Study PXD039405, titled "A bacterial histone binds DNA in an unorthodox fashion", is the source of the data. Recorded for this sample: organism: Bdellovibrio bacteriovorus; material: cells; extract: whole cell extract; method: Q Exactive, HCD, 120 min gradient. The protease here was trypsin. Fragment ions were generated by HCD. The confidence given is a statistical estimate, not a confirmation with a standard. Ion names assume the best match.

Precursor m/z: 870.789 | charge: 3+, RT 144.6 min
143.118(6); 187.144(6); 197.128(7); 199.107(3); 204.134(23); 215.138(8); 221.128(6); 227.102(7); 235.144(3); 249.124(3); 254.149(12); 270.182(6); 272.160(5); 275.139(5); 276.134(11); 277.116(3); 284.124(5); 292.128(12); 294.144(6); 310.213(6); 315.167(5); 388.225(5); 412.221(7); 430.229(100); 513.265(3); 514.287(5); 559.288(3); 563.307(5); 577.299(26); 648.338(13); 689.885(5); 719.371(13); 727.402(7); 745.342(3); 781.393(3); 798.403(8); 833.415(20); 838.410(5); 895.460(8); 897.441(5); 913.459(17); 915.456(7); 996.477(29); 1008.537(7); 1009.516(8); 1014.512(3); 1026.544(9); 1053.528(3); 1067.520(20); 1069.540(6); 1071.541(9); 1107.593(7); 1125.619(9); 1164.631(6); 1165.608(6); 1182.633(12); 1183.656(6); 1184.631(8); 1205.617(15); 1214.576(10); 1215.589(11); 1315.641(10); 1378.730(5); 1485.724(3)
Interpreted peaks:
ion	m/z
y2	204.134
y4	430.229
y5	577.299
y6	648.338
y7	719.371
y8	833.415
y9	996.477
y10	1067.520
y11	1214.576
y12	1315.641
y14	1485.724
b2	215.138
b5	514.287
b7	727.402
b9	913.459
b10	1026.544
b11	1125.619
b12	1182.633
y3-H2O	315.167
y4-H2O	412.221
y5-H2O	559.288
b2-H2O	197.128
b3-H2O	310.213
b9-H2O	895.460
b10-H2O	1008.537
b10-NH3	1009.516
b11-H2O	1107.593
b12-H2O	1164.631
b12-NH3	1165.608
a2	187.144
PE-CO internal	199.107
TF-CO internal	221.128
PE internal	227.102
TF internal	249.124
TLG-H2O internal	254.149
LVG internal	270.182
TLG internal	272.160
PEG internal	284.124
y11 isotope	1215.589
Best match: LTLGENVADLVGLTFAYNAAFPEGK
Est. probability: 99%
PTMs: none
Molecular formula: C120H184N28O37
Monoisotopic mass: 2609.3377 Da
Matched intensity: 76%
Cleavages seen: 17 of 24
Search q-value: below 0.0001